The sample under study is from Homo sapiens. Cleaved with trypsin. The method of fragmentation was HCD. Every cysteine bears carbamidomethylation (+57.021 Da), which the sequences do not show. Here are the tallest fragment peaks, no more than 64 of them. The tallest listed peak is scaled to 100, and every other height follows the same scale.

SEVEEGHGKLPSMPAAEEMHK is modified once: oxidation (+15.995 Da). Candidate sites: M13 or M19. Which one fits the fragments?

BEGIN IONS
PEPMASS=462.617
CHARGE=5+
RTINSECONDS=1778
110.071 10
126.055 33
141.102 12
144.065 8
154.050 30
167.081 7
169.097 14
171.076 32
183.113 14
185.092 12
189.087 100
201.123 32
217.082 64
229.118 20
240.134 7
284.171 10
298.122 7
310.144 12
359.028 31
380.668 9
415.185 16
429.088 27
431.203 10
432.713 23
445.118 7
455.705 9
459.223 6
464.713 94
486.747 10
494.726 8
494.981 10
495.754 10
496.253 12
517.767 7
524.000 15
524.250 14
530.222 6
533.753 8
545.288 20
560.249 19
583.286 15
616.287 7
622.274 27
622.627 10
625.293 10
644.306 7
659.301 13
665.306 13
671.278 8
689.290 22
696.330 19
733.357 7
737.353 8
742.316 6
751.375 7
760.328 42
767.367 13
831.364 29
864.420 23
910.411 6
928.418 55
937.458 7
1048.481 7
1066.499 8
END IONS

Site assignment: M19 (SEVEEGHGKLPSMPAAEEM[Oxidation]HK). Take y8++ at 464.713, y6 at 760.328 and y8 at 928.418: this evidence fits M19 and not M13.

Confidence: 0.99
Fragment matches: 110.071 = H immonium, 141.102 = internal PA-CO, 167.081 = internal PS-H2O, 169.097 = internal PA, 185.092 = internal PS, 189.087 = a2, 201.123 = internal EV-CO, 217.082 = b2, 229.118 = internal EV, 240.134 = internal PAA, 284.171 = y2, 310.144 = y8+++, 380.668 = y6++, 415.185 = y11+++, 431.203 = y3, 432.713 = y8-CH4SO++, 455.705 = y8-H2O++, 464.713 = y8++, 496.253 = y4-CH4SO, 560.249 = y4, 622.274 = y11++, 625.293 = y5-CH4SO, 665.306 = y18+++, 671.278 = y5-H2O, 689.290 = y5, 696.330 = y6-CH4SO, 742.316 = y6-H2O, 760.328 = y6, 767.367 = y7-CH4SO, 831.364 = y7, 864.420 = y8-CH4SO, 910.411 = y8-H2O, 928.418 = y8